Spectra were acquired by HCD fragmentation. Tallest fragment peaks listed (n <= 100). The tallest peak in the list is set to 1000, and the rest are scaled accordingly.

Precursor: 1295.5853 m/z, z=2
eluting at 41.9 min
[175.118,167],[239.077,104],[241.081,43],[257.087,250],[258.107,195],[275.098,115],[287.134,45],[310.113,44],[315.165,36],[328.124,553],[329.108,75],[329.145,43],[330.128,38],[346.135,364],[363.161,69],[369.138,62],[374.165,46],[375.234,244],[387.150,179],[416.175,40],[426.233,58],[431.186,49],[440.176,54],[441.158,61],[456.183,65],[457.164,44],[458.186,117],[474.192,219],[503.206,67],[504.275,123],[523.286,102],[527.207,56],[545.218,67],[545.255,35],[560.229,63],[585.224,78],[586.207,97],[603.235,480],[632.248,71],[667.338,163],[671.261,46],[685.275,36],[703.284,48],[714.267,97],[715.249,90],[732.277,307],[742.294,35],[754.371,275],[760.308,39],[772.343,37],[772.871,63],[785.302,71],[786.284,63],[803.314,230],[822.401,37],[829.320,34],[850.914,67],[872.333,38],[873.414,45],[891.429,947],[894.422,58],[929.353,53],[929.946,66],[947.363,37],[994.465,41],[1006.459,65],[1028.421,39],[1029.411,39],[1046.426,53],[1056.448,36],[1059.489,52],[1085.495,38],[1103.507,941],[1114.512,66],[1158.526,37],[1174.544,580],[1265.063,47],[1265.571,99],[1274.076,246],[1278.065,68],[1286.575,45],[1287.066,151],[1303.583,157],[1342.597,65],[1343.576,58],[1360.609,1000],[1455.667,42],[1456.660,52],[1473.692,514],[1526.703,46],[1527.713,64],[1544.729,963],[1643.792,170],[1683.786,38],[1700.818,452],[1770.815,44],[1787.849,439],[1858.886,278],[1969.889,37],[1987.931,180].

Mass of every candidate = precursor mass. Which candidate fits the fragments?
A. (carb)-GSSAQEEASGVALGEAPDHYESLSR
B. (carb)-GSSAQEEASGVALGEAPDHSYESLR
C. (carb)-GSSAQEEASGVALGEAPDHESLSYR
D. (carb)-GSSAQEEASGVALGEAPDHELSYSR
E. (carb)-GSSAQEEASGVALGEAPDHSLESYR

B
The b and y ion matches total 31 for A, 33 for B, 30 for C, 30 for D and 31 for E.

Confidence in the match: firm, 99%
Peak identities:
175.12,y1+
375.23,y3+
504.28,y4+
667.34,y5+
754.37,y6+
891.43,y7+
1006.46,y8+
1103.51,y9+
1174.54,y10+
1303.58,y11+
1360.61,y12+
1473.69,y13+
1544.73,y14+
772.87,y14++
1643.79,y15+
822.40,y15++
1700.82,y16+
850.91,y16++
1787.85,y17+
894.42,y17++
1858.89,y18+
929.95,y18++
1987.93,y19+
994.47,y19++
1158.53,y22++
275.10,b3+
346.14,b4+
474.19,b5+
603.24,b6+
732.28,b7+
803.31,b8+
947.36,b10+
1046.43,b11+
873.41,y7-H2O+
1085.50,y9-H2O+
1342.60,y12-H2O+
1343.58,y12-NH3+
1456.66,y13-NH3+
1527.71,y14-NH3+
1683.79,y16-NH3+
1770.82,y17-NH3+
1114.51,y21-NH3++
257.09,b3-H2O+
328.12,b4-H2O+
456.18,b5-H2O+
457.16,b5-NH3+
585.22,b6-H2O+
586.21,b6-NH3+
714.27,b7-H2O+
715.25,b7-NH3+
785.30,b8-H2O+
786.28,b8-NH3+
872.33,b9-H2O+
929.35,b10-H2O+
1028.42,b11-H2O+
1029.41,b11-NH3+
1286.58,precursor-H2O++
1287.07,precursor-NH3++
258.11,int(QE)
287.13,int(SAQ)
315.17,int(ASGV)
329.15,int(AQE)
330.13,int(EEA)
369.14,int(QEE-H2O)
374.17,int(SSAQ)
387.15,int(QEE)
416.18,int(SAQE)
458.19,int(AQEE)